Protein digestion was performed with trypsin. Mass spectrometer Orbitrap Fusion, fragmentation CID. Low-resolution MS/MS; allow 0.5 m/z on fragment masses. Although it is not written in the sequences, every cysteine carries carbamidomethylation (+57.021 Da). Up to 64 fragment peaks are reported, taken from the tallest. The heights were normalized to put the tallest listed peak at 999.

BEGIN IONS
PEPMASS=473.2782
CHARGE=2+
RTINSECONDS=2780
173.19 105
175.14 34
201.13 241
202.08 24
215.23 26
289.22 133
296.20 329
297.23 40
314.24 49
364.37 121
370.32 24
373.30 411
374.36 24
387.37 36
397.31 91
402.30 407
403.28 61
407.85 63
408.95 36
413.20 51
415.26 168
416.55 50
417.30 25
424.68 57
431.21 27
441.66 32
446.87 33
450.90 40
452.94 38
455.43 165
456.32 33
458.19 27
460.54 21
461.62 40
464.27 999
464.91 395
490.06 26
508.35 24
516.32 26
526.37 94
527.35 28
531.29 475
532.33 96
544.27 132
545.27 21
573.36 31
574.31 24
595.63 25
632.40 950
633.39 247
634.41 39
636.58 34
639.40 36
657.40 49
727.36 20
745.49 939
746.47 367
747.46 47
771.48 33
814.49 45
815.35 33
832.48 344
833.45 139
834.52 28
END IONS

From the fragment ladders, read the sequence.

Taking the precursor at m/z 473.2782 with its charge of 2+, we get a neutral mass of 944.542 Da.

Start at 19.018 (water plus a proton) and follow the y series from the C-terminus:
y1 175.14: +156.12 = R
y2 289.22: +114.08 = N
y3 402.30: +113.08 = L/I
y4 531.29: +128.99 = E
y5 632.40: +101.11 = T
y6 745.49: +113.09 = L/I
y7 832.48: +86.99 = S
What is left from the last y ion to MH+: 113.07 = L/I

Take a proton (1.007) as the start and read the b series from the N-terminus:
b2 201.13: +200.12 = a gap consistent with A + E, or L/I + S, or T + V
b3 314.24: +113.11 = L/I
b4 415.26: +101.02 = T
b5 544.27: +129.01 = E
b6 657.40: +113.13 = L/I
b7 771.48: +114.08 = N
Difference between MH+ less water and the last b ion: 156.06 = R

It matches ISLTELNR, which is 944.529 Da by calculation. The ladders do not distinguish L from I.

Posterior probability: 0.99
Assigned peaks: y1 = 175.14; y2 = 289.22; y3 = 402.30; y4 = 531.29; y5 = 632.40; y6 = 745.49; y6 2+ = 373.30; y7 = 832.48; b2 = 201.13; b3 = 314.24; b4 = 415.26; b5 = 544.27; b6 = 657.40; b7 = 771.48; y6-H2O = 727.36; y6-H2O 2+ = 364.37; y7-H2O = 814.49; b3-H2O = 296.20; b4-H2O = 397.31; b5-H2O = 526.37; b6-H2O = 639.40; a2 = 173.19; a5 = 516.32; precursor-H2O 2+ = 464.27; y3 13C = 403.28; b5-H2O 13C = 527.35; y4 13C = 532.33; b5 13C = 545.27; y5 13C = 633.39; y6 13C = 746.47; y7 13C = 833.45